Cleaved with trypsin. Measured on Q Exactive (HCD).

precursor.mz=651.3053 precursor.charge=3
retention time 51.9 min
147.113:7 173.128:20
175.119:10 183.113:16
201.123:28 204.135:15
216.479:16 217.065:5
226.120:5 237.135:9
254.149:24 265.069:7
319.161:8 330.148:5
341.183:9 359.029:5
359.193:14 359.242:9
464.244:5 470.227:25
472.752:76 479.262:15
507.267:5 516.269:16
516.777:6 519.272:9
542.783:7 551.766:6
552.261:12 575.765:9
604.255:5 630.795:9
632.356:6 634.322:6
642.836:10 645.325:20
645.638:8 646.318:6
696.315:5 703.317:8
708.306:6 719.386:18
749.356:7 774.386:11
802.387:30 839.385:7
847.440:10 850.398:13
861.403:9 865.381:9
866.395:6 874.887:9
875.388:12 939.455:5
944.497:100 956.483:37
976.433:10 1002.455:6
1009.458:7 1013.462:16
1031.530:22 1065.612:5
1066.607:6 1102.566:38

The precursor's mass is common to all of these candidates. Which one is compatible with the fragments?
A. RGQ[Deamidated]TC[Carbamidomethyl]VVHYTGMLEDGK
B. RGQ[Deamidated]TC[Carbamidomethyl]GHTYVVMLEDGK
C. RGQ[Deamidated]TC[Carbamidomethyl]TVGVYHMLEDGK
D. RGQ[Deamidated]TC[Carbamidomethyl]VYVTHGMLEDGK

A = RGQ[Deamidated]TC[Carbamidomethyl]VVHYTGMLEDGK.

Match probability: 0.95
Fragment annotation: y1 at 147.113 | y2 at 204.135 | y3 at 319.161 | b8++ at 470.227 | b9++ at 551.766 | y10++ at 575.765 | b5 at 604.255 | b11++ at 630.795 | precursor-NH3+++ at 645.638 | b12++ at 696.315 | b6 at 703.317 | y7 at 749.356 | b7 at 802.387 | y8 at 850.398 | b15++ at 874.887 | b15++ iso1 at 875.388 | b8 at 939.455 | y9 at 1013.462